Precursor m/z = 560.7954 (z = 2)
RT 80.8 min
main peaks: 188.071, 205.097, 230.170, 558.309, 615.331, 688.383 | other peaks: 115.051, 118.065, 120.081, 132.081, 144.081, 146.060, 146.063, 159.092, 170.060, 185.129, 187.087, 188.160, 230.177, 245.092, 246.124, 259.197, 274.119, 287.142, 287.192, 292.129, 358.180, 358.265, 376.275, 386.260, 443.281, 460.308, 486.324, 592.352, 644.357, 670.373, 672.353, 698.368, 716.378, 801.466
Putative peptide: (tmt)-GVGDGTISW
Assignment confidence: 99%
Modified residues: a TMT 6/10/11-plex tag on the N-terminus; Chemical formula: C47[13C]4H78N11[15N]O16; Calculated mass: 1119.5763 Da; Explained intensity: 57%; Cleavages seen: 8 of 8; Source protein: GEO06356p1 (Uev1A, Q9VRL1); Measured neutral mass: 1119.576 Da; Specificity: one end was not made by the enzyme
Marked peaks: 558.309 b4 | 205.097 y1 | 688.383 a6 | 230.170 cleaved tag | 615.331 b5 | 716.378 b6 | 287.192 b1 | 159.092 imm(W) | 358.265 a2 | 386.260 b2 | 292.129 y2 | 698.368 b6-H2O | 443.281 b3 | 259.197 a1 | 274.119 y2-H2O | 187.087 y1-H2O

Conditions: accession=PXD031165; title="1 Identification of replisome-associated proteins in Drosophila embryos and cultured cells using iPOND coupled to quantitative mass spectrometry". The sample analysed here came from Drosophila melanogaster. iPOND (isolation of proteins on nascent DNA) coupled to TMT quantitative proteomics was used to identify replication fork-associated proteins in post-MZT Drosophila embryos and cultured S2 cells. EdU pulse-labelled samples were compared with thymidine chase controls across biological replicates multiplexed in one TMT experiment per system. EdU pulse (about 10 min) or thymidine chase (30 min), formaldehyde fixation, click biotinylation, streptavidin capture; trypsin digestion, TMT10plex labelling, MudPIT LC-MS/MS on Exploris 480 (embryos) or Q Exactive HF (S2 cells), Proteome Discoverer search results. Recorded for this sample: material: whole embryos; time: 3-5 h after egg laying (post-MZT); extract: iPOND streptavidin pull-down of EdU-labelled nascent chromatin; multiplexed conditions: EdU pulse and thymidine chase replicates. Enzymatic digestion was performed using trypsin. How were the ions fragmented? By HCD.